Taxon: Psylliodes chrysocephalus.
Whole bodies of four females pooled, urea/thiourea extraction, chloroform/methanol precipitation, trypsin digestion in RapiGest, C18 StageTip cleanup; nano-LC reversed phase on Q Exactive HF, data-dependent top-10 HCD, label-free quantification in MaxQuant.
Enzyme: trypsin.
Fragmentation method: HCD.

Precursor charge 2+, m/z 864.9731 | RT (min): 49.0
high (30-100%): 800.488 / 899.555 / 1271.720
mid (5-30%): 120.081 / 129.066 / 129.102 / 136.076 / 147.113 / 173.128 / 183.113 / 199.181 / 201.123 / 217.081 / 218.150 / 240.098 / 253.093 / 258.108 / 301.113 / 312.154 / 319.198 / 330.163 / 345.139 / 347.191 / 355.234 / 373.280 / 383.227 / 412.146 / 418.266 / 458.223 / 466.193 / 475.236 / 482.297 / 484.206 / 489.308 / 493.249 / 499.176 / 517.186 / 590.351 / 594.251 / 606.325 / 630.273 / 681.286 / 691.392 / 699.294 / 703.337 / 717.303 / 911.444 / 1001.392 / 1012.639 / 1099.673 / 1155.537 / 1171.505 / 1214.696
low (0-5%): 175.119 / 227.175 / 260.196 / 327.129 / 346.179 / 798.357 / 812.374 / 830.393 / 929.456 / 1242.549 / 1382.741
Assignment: ISEQGDSIVPITAVTAK
Estimated probability: 0.99
Calculated mass: 1727.9305 Da | Error: +0.6 ppm | Intensity explained: 72% | Backbone bonds with an ion: 13 of 16 | Protein's organism: Psylliodes chrysocephalus | Measured neutral mass: 1727.932 Da | Order not shown by the fragments: I1-S2, P10-I11, T12-A13
Peak annotations: y1-H2O+ 129.102, y1+ 147.113, a2+ 173.128, b2-H2O+ 183.113, b2+ 201.123, int. SE 217.081, y2+ 218.150, int. EQ-H2O 240.098, int. EQ 258.108, int. QGD 301.113, b3-H2O+ 312.154, y3+ 319.198, int. SEQ-H2O 327.129, b3+ 330.163, int. SEQ 345.139, int. PITA 383.227, y4+ 418.266, b4+ 458.223, int. PITAV 482.297, y6+ 590.351, b6+ 630.273, y14-H2O++ 691.392, b7-H2O+ 699.294, b7+ 717.303, y8+ 800.488, b8-H2O+ 812.374, b8+ 830.393, y9+ 899.555, b9-H2O+ 911.444, b9+ 929.456, y10+ 1012.639, y11+ 1099.673, y12+ 1214.696, y13+ 1271.720, y14-NH3+ 1382.741